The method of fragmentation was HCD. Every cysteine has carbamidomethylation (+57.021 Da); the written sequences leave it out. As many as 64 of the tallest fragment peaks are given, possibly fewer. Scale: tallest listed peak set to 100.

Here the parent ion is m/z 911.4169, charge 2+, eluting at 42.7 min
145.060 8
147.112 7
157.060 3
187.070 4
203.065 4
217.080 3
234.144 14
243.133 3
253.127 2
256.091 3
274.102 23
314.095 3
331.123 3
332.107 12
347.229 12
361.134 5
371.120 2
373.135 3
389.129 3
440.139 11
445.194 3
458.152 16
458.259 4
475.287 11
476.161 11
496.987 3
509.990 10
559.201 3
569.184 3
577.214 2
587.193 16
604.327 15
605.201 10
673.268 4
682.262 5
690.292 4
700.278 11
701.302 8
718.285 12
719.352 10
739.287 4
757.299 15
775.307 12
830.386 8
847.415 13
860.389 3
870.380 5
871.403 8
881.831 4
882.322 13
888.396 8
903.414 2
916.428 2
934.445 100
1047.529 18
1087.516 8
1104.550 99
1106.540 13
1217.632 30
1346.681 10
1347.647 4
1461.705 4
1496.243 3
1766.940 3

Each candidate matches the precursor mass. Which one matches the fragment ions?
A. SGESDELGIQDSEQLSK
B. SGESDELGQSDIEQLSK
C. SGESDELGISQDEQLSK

C (SGESDELGISQDEQLSK). How many b and y ions match? 19 for A, 17 for B and 21 for C.

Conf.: 0.99
Peak labels:
147.112 y1
234.144 y2
347.229 y3
475.287 y4
604.327 y5
719.352 y6
847.415 y7
934.445 y8
1047.529 y9
1104.550 y10
1217.632 y11
1346.681 y12
1461.705 y13
145.060 b2
274.102 b3
361.134 b4
476.161 b5
605.201 b6
718.285 b7
775.307 b8
888.396 b9
458.259 y4-NH3
830.386 y7-NH3
916.428 y8-H2O
1087.516 y10-NH3
256.091 b3-H2O
458.152 b5-H2O
587.193 b6-H2O
700.278 b7-H2O
757.299 b8-H2O
870.380 b9-H2O
690.292 a7
187.070 GE internal
203.065 SD internal
217.080 ES internal
243.133 EL internal
314.095 ESD-H2O internal
331.123 SQD internal
332.107 ESD internal
373.135 QDE internal
389.129 GESD internal
445.194 SDEL internal